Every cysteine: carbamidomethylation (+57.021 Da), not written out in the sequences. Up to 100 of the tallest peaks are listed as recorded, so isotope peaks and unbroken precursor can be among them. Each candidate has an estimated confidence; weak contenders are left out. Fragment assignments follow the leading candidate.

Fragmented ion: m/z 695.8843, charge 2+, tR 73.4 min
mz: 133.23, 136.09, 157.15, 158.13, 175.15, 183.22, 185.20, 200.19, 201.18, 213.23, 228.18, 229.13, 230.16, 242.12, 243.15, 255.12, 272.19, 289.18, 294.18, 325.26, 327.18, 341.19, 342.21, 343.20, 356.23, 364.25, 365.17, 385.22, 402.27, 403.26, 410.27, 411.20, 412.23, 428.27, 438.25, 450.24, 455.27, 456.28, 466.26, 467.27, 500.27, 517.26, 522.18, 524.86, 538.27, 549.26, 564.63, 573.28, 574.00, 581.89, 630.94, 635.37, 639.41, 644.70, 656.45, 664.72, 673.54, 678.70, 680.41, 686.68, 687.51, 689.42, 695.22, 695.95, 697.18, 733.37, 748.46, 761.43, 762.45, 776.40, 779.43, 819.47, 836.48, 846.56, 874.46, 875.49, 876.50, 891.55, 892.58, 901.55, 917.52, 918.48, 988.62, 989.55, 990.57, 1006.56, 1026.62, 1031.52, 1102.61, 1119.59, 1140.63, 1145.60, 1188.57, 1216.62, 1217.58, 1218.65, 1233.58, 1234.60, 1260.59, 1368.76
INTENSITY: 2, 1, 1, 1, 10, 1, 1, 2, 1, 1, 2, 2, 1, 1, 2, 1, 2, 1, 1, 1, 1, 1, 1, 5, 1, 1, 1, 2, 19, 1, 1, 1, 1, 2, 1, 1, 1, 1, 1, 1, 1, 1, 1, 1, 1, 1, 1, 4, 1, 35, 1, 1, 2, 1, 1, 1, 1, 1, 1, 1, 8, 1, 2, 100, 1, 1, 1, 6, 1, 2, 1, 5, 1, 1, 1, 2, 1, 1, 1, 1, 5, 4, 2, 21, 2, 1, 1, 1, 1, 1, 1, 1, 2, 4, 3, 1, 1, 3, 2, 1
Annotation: nothing assigned
ID: not identified
Precursor neutral mass: 1389.754 Da

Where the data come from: The sample material stems from Homo sapiens. The protease here was trypsin. Instrument and fragmentation method: Q Exactive HF, HCD. Fragment masses are of low resolution, good to about 0.5 m/z.